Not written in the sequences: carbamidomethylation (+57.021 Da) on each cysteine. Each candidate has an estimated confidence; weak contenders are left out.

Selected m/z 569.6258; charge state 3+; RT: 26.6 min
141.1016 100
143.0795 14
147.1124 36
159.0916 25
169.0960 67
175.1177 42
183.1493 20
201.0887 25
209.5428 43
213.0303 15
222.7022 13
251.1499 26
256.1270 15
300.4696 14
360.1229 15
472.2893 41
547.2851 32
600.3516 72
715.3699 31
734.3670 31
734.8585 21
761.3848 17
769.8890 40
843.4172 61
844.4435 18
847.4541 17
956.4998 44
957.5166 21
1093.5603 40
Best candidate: APASTWHLQDQPISR
Estimated confidence: 99%
Other candidates: none
Explained intensity: 71%; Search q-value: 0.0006; From protein: Golgi-associated RAB2 interactor protein 5B (GARIN5B, Q8N5Q1); Position in protein: 180-194; Protein's organism: Homo sapiens; Specificity: one end was not made by the enzyme; Order taken from the database: A1-P2, S4-W6, P12-S14
Assignments: 175.12: y1 +R; 472.29: y4 +PIS; 600.35: y5 +Q; 715.37: y6 +D; 843.42: y7 +Q; 956.50: y8 +L; 1093.56: y9 +H; 547.29: y9++; 734.37: y12++ +STW; 769.89: y13++ +A; 169.10: b2 +AP; 761.38: y13-NH3++; 141.10: a2; 251.15: internal-HL; 256.13: internal-PAS; 159.09: imm. W

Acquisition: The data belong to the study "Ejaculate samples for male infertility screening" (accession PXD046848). Source species: Homo sapiens. Sample conditions: material: spermatozoa; clinical group: healthy normozoospermic fertile. The proteins had been digested by trypsin. What were the spectra measured on? Q Exactive HF.